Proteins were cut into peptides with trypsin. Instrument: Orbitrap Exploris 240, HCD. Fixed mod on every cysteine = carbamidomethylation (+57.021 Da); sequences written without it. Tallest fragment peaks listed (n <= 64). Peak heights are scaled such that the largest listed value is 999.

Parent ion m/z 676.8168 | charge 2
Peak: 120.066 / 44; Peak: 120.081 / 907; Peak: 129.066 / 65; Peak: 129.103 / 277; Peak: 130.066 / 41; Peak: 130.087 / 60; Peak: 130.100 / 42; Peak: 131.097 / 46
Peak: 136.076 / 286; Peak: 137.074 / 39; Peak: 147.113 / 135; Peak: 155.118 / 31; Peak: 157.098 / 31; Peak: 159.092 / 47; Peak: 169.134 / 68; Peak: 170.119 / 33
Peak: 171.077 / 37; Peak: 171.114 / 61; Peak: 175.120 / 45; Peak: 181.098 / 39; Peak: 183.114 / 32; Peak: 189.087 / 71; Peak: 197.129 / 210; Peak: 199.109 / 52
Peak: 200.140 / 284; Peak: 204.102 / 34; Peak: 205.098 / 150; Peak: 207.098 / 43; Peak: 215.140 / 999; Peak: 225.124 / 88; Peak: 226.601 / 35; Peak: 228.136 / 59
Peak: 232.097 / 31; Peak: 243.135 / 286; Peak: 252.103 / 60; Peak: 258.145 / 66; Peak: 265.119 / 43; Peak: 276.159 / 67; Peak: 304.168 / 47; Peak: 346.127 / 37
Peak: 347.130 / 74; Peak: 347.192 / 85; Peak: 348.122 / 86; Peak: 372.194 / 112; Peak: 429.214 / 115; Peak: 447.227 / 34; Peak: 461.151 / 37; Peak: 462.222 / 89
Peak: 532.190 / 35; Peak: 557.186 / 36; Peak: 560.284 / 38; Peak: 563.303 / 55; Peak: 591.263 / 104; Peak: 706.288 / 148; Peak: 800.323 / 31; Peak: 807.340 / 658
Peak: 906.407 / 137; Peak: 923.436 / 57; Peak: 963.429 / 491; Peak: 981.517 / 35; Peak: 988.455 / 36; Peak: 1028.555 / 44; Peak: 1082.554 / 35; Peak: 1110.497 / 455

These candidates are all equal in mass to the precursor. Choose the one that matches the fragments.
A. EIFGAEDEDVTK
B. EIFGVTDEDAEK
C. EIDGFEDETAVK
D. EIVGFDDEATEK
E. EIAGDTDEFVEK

B, i.e. EIFGVTDEDAEK.

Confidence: 0.99
Fragment assignments: 120.081 imm(F); 129.103 y1-H2O; 130.087 y1-NH3; 147.113 y1; 157.098 int(GV); 205.098 int(FG); 215.140 a2; 225.124 b2-H2O; 243.135 b2; 258.145 y2-H2O; 276.159 y2; 304.168 int(FGV); 346.127 int(TDE); 347.192 y3; 372.194 b3-H2O; 429.214 b4-H2O; 447.227 b4; 461.151 int(TDED); 462.222 y4; 591.263 y5; 706.288 y6; 807.340 y7; 906.407 y8; 963.429 y9; 1110.497 y10